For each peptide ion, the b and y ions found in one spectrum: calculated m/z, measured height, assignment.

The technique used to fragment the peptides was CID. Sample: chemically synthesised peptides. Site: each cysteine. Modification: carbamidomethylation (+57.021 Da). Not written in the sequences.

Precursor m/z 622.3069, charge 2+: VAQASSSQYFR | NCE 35
m=299.17 i=27 "b3+"
m=322.19 i=25 "y2+"
m=370.21 i=27 "b4+"
m=394.19 i=1 "y6++"
m=437.71 i=3 "y7++"
m=457.24 i=15 "b5+"
m=485.25 i=35 "y3+"
m=537.25 i=69 "y9++"
m=544.27 i=10 "b6+"
m=572.77 i=21 "y10++"
m=613.31 i=72 "y4+"
m=631.30 i=2 "b7+"
m=700.34 i=45 "y5+"
m=759.36 i=15 "b8+"
m=787.37 i=64 "y6+"
m=874.41 i=100 "y7+"
m=922.43 i=18 "b9+"
m=945.44 i=79 "y8+"
m=1069.49 i=16 "b10+"
m=1073.50 i=11 "y9+"
m=1144.54 i=2 "y10+"

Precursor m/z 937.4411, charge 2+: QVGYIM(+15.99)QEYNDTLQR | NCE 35
m=285.16 i=2 "b3+"
m=303.18 i=9 "y2+"
m=416.26 i=11 "y3+"
m=448.22 i=4 "b4+"
m=517.31 i=32 "y4+"
m=561.30 i=6 "b5+"
m=632.34 i=29 "y5+"
m=657.29 i=10 "y10++"
m=708.34 i=5 "b6+"
m=713.84 i=17 "y11++"
m=746.38 i=48 "y6+"
m=795.37 i=6 "y12++"
m=823.88 i=28 "y13++"
m=836.40 i=5 "b7+"
m=873.41 i=8 "y14++"
m=909.44 i=76 "y7+"
m=965.44 i=6 "b8+"
m=1038.49 i=49 "y8+"
m=1128.50 i=7 "b9+"
m=1166.54 i=66 "y9+"
m=1242.55 i=5 "b10+"
m=1313.58 i=100 "y10+"
m=1357.57 i=9 "b11+"
m=1426.66 i=32 "y11+"
m=1458.62 i=2 "b12+"
m=1571.70 i=5 "b13+"
m=1589.73 i=5 "y12+"
m=1646.75 i=20 "y13+"
m=1699.76 i=7 "b14+"

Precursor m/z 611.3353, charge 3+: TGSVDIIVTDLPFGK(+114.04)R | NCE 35
m=175.12 i=2 "y1+"
m=209.13 i=1 "y2++"
m=237.64 i=1 "y3++"
m=246.11 i=5 "b3+"
m=311.18 i=2 "y4++"
m=345.18 i=4 "b4+"
m=359.70 i=80 "y5++"
m=416.25 i=20 "y6++"
m=417.26 i=7 "y2+"
m=460.20 i=11 "b5+"
m=474.28 i=22 "y3+"
m=524.28 i=25 "y8++"
m=573.29 i=50 "b6+"
m=621.35 i=16 "y4+"
m=630.36 i=33 "y10++"
m=686.37 i=27 "b7+"
m=718.40 i=100 "y5+"
m=744.41 i=47 "y12++"
m=785.44 i=12 "b8+"
m=793.95 i=25 "y13++"
m=829.44 i=7 "b15++"
m=831.48 i=12 "y6+"
m=837.46 i=37 "y14++"
m=865.98 i=14 "y15++"
m=886.49 i=2 "b9+"
m=946.51 i=7 "y7+"
m=1001.51 i=23 "b10+"
m=1047.56 i=6 "y8+"
m=1114.60 i=6 "b11+"
m=1146.63 i=3 "y9+"

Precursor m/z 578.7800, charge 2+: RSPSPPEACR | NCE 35
m=175.12 i=5 "y1+"
m=244.14 i=32 "b2+"
m=263.14 i=2 "b5++"
m=311.67 i=2 "b6++"
m=316.64 i=3 "y5++"
m=335.15 i=3 "y2+"
m=341.19 i=3 "b3+"
m=365.17 i=29 "y6++"
m=406.19 i=30 "y3+"
m=408.69 i=3 "y7++"
m=411.71 i=4 "b8++"
m=428.23 i=10 "b4+"
m=457.21 i=16 "y8++"
m=491.72 i=4 "b9++"
m=500.73 i=9 "y9++"
m=525.28 i=21 "b5+"
m=535.23 i=18 "y4+"
m=622.33 i=5 "b6+"
m=632.28 i=7 "y5+"
m=729.33 i=25 "y6+"
m=751.37 i=33 "b7+"
m=816.37 i=4 "y7+"
m=822.41 i=9 "b8+"
m=913.42 i=100 "y8+"
m=982.44 i=8 "b9+"
m=1000.45 i=4 "y9+"

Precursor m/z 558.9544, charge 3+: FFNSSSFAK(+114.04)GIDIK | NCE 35
m=244.66 i=1 "y4++"
m=260.20 i=26 "y2+"
m=295.14 i=18 "b2+"
m=375.22 i=8 "y3+"
m=394.24 i=9 "y6++"
m=409.19 i=4 "b3+"
m=429.76 i=8 "y7++"
m=488.31 i=5 "y4+"
m=496.22 i=14 "b4+"
m=503.29 i=6 "y8++"
m=545.33 i=29 "y5+"
m=546.81 i=14 "y9++"
m=565.77 i=2 "b9++"
m=583.25 i=1 "b5+"
m=590.32 i=7 "y10++"
m=594.28 i=2 "b10++"
m=633.84 i=25 "y11++"
m=650.82 i=2 "b11++"
m=670.28 i=3 "b6+"
m=690.86 i=100 "y12++"
m=708.33 i=38 "b12++"
m=764.39 i=14 "y13++"
m=764.88 i=17 "b13++"
m=787.47 i=6 "y6+"
m=817.35 i=2 "b7+"
m=858.50 i=5 "y7+"
m=888.39 i=2 "b8+"
m=1005.57 i=1 "y8+"
m=1130.53 i=2 "b9+"

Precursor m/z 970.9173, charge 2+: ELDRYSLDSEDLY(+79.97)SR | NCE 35
m=358.16 i=1 "b3+"
m=439.22 i=3 "b7++"
m=475.19 i=1 "y7++"
m=505.18 i=10 "y3+"
m=514.26 i=7 "b4+"
m=532.70 i=2 "y8++"
m=540.25 i=4 "b9++"
m=604.78 i=2 "b10++"
m=618.26 i=42 "y4+"
m=632.76 i=5 "y10++"
m=677.33 i=5 "b5+"
m=714.29 i=3 "y11++"
m=718.83 i=4 "b12++"
m=733.29 i=13 "y5+"
m=764.36 i=4 "b6+"
m=792.34 i=36 "y12++"
m=840.35 i=3 "b13++"
m=849.85 i=17 "y13++"
m=862.33 i=6 "y6+"
m=877.44 i=11 "b7+"
m=883.86 i=6 "b14++"
m=906.40 i=53 "y14++"
m=949.37 i=100 "y7+"
m=992.47 i=40 "b8+"
m=1064.39 i=6 "y8+"
m=1079.50 i=2 "b9+"
m=1177.48 i=6 "y9+"
m=1208.54 i=8 "b10+"
m=1264.51 i=11 "y10+"
m=1323.57 i=27 "b11+"
m=1427.57 i=6 "y11+"
m=1436.65 i=4 "b12+"
m=1679.68 i=1 "b13+"
m=1766.72 i=3 "b14+"

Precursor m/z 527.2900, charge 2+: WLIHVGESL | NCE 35
m=219.13 i=28 "y2+"
m=300.17 i=35 "b2+"
m=405.20 i=9 "y4+"
m=413.25 i=7 "b3+"
m=418.23 i=4 "b7++"
m=461.74 i=35 "b8++"
m=504.27 i=44 "y5+"
m=550.31 i=13 "b4+"
m=641.33 i=28 "y6+"
m=649.38 i=19 "b5+"
m=706.40 i=6 "b6+"
m=754.41 i=100 "y7+"
m=835.45 i=41 "b7+"
m=867.49 i=15 "y8+"
m=922.48 i=24 "b8+"

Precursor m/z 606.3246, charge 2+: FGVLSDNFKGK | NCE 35
m=204.13 i=4 "y2+"
m=205.10 i=12 "b2+"
m=304.17 i=35 "b3+"
m=417.25 i=12 "b4+"
m=454.75 i=8 "y8++"
m=504.28 i=23 "b5+"
m=533.27 i=9 "b10++"
m=593.34 i=19 "y5+"
m=619.31 i=5 "b6+"
m=708.37 i=31 "y6+"
m=795.40 i=100 "y7+"
m=908.48 i=58 "y8+"
m=1007.55 i=4 "y9+"
m=1008.51 i=13 "b9+"
m=1064.57 i=3 "y10+"
m=1065.54 i=4 "b10+"

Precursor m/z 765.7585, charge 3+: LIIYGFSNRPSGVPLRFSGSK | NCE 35
m=227.18 i=3 "b2+"
m=340.26 i=3 "b3+"
m=446.26 i=3 "y8++"
m=616.34 i=1 "y12++"
m=653.35 i=7 "b12++"
m=694.39 i=2 "y13++"
m=702.89 i=1 "b13++"
m=707.41 i=1 "b6+"
m=751.42 i=5 "y14++"
m=794.45 i=8 "y7+"
m=868.47 i=14 "y16++"
m=886.00 i=1 "b16++"
m=891.50 i=8 "y8+"
m=896.98 i=63 "y17++"
m=978.51 i=88 "y18++"
m=1031.57 i=1 "b19++"
m=1035.05 i=100 "y19++"
m=1075.08 i=2 "b20++"
m=1091.59 i=4 "y20++"
m=1231.68 i=1 "y12+"
m=1404.76 i=1 "b13+"

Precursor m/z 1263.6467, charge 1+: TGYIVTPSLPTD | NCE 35
m=445.23 i=1 "y4+"
m=534.29 i=2 "b5+"
m=629.31 i=64 "y6+"
m=635.34 i=6 "b6+"
m=730.36 i=5 "y7+"
m=819.42 i=5 "b8+"
m=932.51 i=100 "b9+"
m=1029.56 i=2 "b10+"
m=1130.61 i=5 "b11+"

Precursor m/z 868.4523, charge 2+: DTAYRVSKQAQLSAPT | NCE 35
m=288.12 i=4 "b3+"
m=375.19 i=1 "y4+"
m=451.18 i=3 "b4+"
m=488.27 i=3 "y5+"
m=515.78 i=2 "y10++"
m=525.27 i=3 "b9++"
m=560.79 i=5 "b10++"
m=565.31 i=2 "y11++"
m=607.28 i=33 "b5+"
m=616.33 i=8 "y6+"
m=624.82 i=7 "b11++"
m=643.36 i=7 "y12++"
m=681.36 i=22 "b12++"
m=687.37 i=14 "y7+"
m=706.35 i=40 "b6+"
m=724.88 i=22 "b13++"
m=760.40 i=100 "b14++"
m=793.38 i=58 "b7+"
m=808.92 i=17 "b15++"
m=810.94 i=64 "y15++"
m=815.43 i=9 "y8+"
m=921.48 i=28 "b8+"
m=943.52 i=6 "y9+"
m=1030.55 i=5 "y10+"
m=1049.54 i=24 "b9+"
m=1120.57 i=23 "b10+"
m=1129.62 i=4 "y11+"
m=1248.63 i=21 "b11+"
m=1285.72 i=3 "y12+"
m=1361.72 i=12 "b12+"
m=1448.79 i=8 "y13+"
m=1519.79 i=33 "b14+"

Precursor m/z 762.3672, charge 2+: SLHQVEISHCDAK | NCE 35
m=338.18 i=7 "b3+"
m=347.68 i=4 "b6++"
m=466.24 i=14 "b4+"
m=493.21 i=11 "y4+"
m=516.27 i=4 "b9++"
m=565.31 i=21 "b5+"
m=593.78 i=7 "y10++"
m=630.27 i=11 "y5+"
m=653.80 i=21 "b11++"
m=662.31 i=100 "y11++"
m=689.31 i=32 "b12++"
m=694.35 i=21 "b6+"
m=717.30 i=39 "y6+"
m=807.44 i=18 "b7+"
m=830.38 i=21 "y7+"
m=894.47 i=4 "b8+"
m=959.43 i=32 "y8+"
m=1031.53 i=7 "b9+"
m=1058.49 i=36 "y9+"
m=1186.55 i=18 "y10+"
m=1306.58 i=21 "b11+"

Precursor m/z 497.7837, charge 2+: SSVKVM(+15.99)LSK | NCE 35
m=147.11 i=12 "y1+"
m=175.07 i=6 "b2+"
m=234.14 i=18 "y2+"
m=347.23 i=12 "y3+"
m=361.22 i=18 "y6++"
m=402.23 i=6 "b4+"
m=410.75 i=76 "y7++"
m=424.73 i=12 "b8++"
m=454.27 i=29 "y8++"
m=593.33 i=100 "y5+"
m=648.34 i=12 "b6+"
m=721.43 i=76 "y6+"
m=761.42 i=18 "b7+"
m=820.50 i=24 "y7+"
m=848.45 i=35 "b8+"